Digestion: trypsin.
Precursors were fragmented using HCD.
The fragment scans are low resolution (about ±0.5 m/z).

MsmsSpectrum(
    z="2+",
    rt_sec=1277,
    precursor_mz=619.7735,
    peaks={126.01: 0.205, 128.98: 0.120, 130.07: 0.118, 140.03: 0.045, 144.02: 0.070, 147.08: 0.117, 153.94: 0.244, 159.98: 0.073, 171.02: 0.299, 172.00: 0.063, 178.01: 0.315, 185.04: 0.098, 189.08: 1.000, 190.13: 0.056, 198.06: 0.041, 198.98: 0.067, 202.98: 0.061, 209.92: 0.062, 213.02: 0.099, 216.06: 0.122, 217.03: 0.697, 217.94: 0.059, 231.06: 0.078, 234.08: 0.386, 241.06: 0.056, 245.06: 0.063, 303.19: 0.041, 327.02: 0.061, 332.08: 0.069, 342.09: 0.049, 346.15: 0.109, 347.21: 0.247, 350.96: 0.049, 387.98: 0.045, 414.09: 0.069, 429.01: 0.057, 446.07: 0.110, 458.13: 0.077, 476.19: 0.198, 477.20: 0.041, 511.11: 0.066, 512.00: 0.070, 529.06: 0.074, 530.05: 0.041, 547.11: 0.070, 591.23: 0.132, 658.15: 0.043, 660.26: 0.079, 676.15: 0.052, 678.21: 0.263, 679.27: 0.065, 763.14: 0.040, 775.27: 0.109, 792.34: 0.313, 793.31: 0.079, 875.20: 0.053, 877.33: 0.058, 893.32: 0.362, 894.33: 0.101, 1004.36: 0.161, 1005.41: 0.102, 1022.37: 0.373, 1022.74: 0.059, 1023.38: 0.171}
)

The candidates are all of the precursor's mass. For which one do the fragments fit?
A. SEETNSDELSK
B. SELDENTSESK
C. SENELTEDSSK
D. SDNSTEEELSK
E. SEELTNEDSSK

SEETNSDELSK, choice A.

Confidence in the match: high
Assignments: 189.08 [a2] | 217.03 [b2] | 234.08 [y2] | 1022.37 [y9] | 893.32 [y8] | 792.34 [y7] | 678.21 [y6] | 347.21 [y3] | 476.19 [y4] | 1004.36 [y9-H2O] | 591.23 [y5] | 216.06 [y2-H2O] | 128.98 [y1-H2O] | 147.08 [y1] | 346.15 [b3] | 775.27 [y7-NH3] | 894.33 [y8 13C] | 660.26 [y6-H2O] | 793.31 [y7 13C] | 458.13 [y4-H2O] | 198.98 [b2-H2O] | 679.27 [y6 13C] | 429.01 [b4-H2O] | 875.20 [b8-NH3] | 477.20 [y4 13C] | 763.14 [b7]